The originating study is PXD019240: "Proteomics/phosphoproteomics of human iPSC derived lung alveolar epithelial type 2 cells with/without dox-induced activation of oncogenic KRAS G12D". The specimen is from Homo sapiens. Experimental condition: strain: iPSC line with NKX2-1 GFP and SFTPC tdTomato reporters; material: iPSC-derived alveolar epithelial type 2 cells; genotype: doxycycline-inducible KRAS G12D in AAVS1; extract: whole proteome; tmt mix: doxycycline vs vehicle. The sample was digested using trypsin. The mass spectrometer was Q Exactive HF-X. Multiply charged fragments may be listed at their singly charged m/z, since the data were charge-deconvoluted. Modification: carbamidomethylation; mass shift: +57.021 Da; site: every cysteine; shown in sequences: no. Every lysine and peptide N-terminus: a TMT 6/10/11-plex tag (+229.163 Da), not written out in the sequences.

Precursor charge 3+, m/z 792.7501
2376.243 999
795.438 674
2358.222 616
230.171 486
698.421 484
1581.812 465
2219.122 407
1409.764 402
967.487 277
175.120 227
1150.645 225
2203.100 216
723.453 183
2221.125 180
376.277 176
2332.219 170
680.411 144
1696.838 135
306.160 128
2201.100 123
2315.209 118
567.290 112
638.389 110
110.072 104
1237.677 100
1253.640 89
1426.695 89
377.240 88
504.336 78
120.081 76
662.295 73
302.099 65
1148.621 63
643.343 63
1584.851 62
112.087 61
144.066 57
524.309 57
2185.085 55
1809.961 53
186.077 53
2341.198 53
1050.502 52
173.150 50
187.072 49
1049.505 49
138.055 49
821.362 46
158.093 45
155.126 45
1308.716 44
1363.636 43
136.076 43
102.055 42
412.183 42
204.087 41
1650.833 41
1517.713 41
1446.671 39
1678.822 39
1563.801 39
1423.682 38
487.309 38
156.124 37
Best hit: FFRNGDTASPKEYTAGR selected as M+1
Probability correct: 0.90
Molecular formula: C100[13C]8H165N27[15N]2O31
Theoretical neutral mass: 2374.2435 Da
Matched intensity: 29%
Backbone bonds with an ion: 10 of 16
Measured neutral mass: 2375.228 Da (M+1 peak)
Stretches of unproven order: G5-D6, P10-E12, Y13-G16
Annotated peaks: imm E = 102.055, imm R-NH3 = 112.087, imm F = 120.081, imm Y = 136.076, y1-NH3 = 158.093, y1 = 175.120, cleaved tag = 230.171, b1 = 377.240, b2 = 524.309, y5 = 567.290, b3 = 680.411, y8 = 1150.645, y9 = 1237.677, y10 = 1308.716, y11 = 1409.764, y13-H2O = 1563.801, y13 = 1581.812, y14-NH3 = 1678.822